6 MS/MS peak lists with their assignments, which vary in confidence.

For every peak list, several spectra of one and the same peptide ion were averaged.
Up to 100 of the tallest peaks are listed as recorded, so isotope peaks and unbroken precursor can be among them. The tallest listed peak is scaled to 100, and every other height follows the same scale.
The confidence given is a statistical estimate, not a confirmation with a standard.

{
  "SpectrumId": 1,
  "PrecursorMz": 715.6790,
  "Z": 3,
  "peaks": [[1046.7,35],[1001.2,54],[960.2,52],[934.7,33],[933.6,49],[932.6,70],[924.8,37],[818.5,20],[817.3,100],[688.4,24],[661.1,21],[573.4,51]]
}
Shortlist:
- NSSKYS[Phospho]PQKLDEDKNAIK - 30%
- NSS[Phospho]KYSPQKLDEDKNAIK - 10%
- NS[Phospho]SKYSPQKLDEDKNAIK - 10%
- NSSKY[Phospho]SPQKLDEDKNAIK - 5%
- other - 45%
The site of the modification is ambiguous.
Peak annotations for the leading candidate: 573.4 y5, 661.1 b17-H2O(3+), 688.4 y6, 817.3 y7, 932.6 y8, 933.6 y8+i

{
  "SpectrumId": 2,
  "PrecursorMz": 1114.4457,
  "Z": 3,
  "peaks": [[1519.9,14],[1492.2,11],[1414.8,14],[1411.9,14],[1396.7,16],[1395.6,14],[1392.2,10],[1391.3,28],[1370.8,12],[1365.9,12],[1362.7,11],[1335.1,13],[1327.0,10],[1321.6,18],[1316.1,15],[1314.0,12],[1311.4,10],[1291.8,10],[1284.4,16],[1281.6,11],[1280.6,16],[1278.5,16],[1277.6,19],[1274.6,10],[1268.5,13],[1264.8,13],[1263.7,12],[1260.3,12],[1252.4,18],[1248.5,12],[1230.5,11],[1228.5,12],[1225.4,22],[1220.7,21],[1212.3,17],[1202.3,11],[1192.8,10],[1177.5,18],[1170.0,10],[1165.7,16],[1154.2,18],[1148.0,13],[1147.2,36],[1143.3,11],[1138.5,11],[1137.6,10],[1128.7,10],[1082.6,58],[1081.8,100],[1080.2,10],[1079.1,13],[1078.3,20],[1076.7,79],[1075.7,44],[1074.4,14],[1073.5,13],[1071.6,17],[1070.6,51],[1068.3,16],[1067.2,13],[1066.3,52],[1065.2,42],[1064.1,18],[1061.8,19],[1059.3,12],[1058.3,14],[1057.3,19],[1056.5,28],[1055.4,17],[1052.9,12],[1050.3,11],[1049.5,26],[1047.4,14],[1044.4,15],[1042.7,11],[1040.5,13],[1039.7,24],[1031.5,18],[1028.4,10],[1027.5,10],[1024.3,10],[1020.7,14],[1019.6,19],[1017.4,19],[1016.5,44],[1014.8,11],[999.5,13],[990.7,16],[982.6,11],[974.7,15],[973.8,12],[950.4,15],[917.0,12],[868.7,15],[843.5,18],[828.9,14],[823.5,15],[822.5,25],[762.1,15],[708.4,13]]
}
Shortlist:
- SQNNASGENFSQMNFYNQYS[Phospho]GANFEQER - 75%
- SQNNASGENFSQMNFYNQY[Phospho]SGANFEQER - 20%
The site of the modification is ambiguous.
Peak annotations for the leading candidate: 708.4 y5, 822.5 y6, 823.5 y6+i, 828.9 b15(2+), 917.0 y14(2+), 950.4 y8, 1031.5 b18(2+) or b10-H2O, 1039.7 y16(2+), 1049.5 b10, 1081.8 parent-H3PO4(3+), 1147.2 y18(2+), 1220.7 y19(2+), 1277.6 y20(2+), 1280.6 y10, 1281.6 y10+i, 1370.8 y22(2+), 1391.3 b24(2+), 1395.6 b13

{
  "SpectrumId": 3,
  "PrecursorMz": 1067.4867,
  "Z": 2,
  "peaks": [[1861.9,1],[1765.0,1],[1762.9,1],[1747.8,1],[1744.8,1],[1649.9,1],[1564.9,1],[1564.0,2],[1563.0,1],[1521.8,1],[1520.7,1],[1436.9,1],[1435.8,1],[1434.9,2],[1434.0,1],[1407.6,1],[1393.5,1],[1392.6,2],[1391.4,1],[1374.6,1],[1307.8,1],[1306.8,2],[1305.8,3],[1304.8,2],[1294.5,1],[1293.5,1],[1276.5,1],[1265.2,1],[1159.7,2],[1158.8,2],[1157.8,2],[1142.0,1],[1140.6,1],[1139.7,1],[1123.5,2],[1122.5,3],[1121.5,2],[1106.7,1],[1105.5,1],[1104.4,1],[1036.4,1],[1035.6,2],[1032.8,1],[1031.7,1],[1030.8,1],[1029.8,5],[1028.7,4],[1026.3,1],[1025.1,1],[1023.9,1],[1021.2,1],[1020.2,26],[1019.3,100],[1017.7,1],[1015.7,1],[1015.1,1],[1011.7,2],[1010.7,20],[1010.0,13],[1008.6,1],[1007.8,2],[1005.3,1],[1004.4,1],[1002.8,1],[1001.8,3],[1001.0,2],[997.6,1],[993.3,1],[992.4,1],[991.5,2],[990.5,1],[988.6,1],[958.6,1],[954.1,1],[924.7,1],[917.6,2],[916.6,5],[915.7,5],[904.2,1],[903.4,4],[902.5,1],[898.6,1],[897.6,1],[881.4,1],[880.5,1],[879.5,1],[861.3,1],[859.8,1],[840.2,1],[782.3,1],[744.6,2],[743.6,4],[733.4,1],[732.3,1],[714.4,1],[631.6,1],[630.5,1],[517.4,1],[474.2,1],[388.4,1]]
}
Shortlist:
- MT[Phospho]GSDEEFEIGDILEIKK - 45%
- MTGS[Phospho]DEEFEIGDILEIKK - 45%
The site of the modification is ambiguous.
Peak annotations for the leading candidate: 474.2 b5-H3PO4, 743.6 y6, 744.6 y6+i, 915.7 y8, 1010.7 y9-H2O, 1028.7 y9, 1121.5 b10-H3PO4

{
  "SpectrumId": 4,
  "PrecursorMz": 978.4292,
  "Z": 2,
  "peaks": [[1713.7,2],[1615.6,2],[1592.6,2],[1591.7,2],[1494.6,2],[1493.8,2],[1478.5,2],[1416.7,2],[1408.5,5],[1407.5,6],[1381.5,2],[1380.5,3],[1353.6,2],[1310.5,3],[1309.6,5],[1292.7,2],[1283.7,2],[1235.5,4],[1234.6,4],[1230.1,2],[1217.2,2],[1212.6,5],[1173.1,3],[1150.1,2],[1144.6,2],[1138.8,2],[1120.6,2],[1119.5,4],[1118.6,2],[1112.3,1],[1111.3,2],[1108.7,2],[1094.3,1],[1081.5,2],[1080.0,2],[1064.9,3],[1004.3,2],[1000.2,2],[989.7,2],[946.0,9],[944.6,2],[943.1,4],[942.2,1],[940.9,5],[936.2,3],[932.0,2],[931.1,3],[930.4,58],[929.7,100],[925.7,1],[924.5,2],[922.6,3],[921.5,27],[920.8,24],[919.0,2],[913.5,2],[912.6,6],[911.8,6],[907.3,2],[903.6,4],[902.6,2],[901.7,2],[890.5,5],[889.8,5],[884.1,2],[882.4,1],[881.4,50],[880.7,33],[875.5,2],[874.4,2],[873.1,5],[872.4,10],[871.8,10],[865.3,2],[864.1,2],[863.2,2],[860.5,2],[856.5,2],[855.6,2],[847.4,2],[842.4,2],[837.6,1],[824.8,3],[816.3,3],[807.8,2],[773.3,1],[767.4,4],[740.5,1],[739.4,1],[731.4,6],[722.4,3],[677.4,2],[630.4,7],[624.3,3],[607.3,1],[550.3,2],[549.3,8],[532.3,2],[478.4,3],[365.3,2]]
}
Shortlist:
- NHILAPTQEDDS[Phospho]IKS[Phospho]K - 99%
Modified residues: phosphorylation on S12 and phosphorylation on S15
Peak annotations: 365.3 b3, 478.4 b4, 549.3 b5, 550.3 b5+i, 624.3 y5-H3PO4, 722.4 y5, 739.4 y6-H3PO4, 872.4 y15-H3PO4(2+), 921.5 y15(2+), 929.7 parent-H3PO4(2+), 1081.5 y8, 1119.5 b10, 1120.6 b10+i, 1212.6 y10-H3PO4, 1234.6 b11, 1235.5 b11+i, 1309.6 y11-H3PO4, 1380.5 y12-H3PO4, 1381.5 y12-H3PO4+i, 1407.5 y11, 1408.5 y11+i, 1416.7 b13-H3PO4, 1478.5 y12

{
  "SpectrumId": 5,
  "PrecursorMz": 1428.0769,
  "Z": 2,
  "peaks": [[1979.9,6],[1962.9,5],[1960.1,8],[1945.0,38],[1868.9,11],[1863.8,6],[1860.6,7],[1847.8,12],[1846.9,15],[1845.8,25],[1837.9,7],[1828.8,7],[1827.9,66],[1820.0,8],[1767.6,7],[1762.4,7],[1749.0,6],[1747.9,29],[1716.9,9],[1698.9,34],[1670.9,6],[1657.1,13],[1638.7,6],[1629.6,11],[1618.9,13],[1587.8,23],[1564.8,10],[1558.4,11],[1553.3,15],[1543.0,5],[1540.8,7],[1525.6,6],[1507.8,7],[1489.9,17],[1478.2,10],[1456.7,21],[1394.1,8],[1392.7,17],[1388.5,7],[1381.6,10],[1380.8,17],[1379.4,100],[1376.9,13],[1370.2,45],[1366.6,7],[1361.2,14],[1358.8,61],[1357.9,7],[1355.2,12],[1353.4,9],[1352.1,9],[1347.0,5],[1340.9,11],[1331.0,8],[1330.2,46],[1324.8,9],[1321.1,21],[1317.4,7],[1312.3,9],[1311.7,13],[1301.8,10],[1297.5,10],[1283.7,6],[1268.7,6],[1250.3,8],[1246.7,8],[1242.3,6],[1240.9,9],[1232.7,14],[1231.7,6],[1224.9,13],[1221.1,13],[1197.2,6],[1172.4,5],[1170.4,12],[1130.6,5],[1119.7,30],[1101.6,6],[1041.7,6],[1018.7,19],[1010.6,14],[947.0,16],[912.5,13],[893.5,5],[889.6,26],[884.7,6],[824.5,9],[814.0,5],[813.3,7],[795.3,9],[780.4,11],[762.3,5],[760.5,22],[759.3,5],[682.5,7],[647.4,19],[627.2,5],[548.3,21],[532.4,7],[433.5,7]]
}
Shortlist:
- EGSVS[Phospho]EEIVEEMGS[Phospho]LTEEIVDEER - 50%
- EGS[Phospho]VSEEIVEEMGS[Phospho]LTEEIVDEER - 40%
The site of the modification is ambiguous.
Peak annotations for the leading candidate: 548.3 y4, 647.4 y5, 760.5 y6, 780.4 b7-H2O, 889.6 y7, 893.5 b8-H2O, 912.5 b9-H3PO4, 1010.6 b9, 1018.7 y8, 1041.7 b10-H3PO4, 1101.6 y9-H2O, 1119.7 y9, 1232.7 y10, 1242.3 y20(2+), 1268.7 b11, 1301.8 y11-H3PO4 or b12-H3PO4, 1358.8 y12-H3PO4, 1379.4 parent-H3PO4(2+), 1456.7 y12 or b13, 1489.9 y13-H3PO4, 1525.6 b14-H3PO4, 1587.8 y13, 1618.9 y14-H3PO4, 1638.7 b15-H3PO4, 1716.9 y14, 1747.9 y15-H3PO4, 1749.0 y15-H3PO4+i, 1837.9 b16, 1845.8 y15, 1868.9 b17-H3PO4, 1945.0 y16, 1960.1 y17-H3PO4

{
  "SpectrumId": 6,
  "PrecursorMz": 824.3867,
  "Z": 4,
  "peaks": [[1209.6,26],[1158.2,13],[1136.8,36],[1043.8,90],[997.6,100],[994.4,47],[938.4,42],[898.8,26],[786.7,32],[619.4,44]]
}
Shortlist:
- SRSPGSPVGEGTGS[Phospho]PPKWQIGEQEFEALMR - 20%
- SRSPGS[Phospho]PVGEGTGSPPKWQIGEQEFEALMR - 15%
- SRS[Phospho]PGSPVGEGTGSPPKWQIGEQEFEALMR - 15%
- other - 50%
The site of the modification is ambiguous.
Peak annotations for the leading candidate: 619.4 y5, 938.4 b19-H3PO4(2+), 994.4 b20-H3PO4(2+) or b11-NH3, 997.6 b28(3+), 1043.8 b20(2+), 1136.8 b22(2+), 1209.6 y10

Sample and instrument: The specimen is from Plasmodium falciparum. The method of fragmentation was CID. Low-resolution MS/MS; allow 0.5 m/z on fragment masses.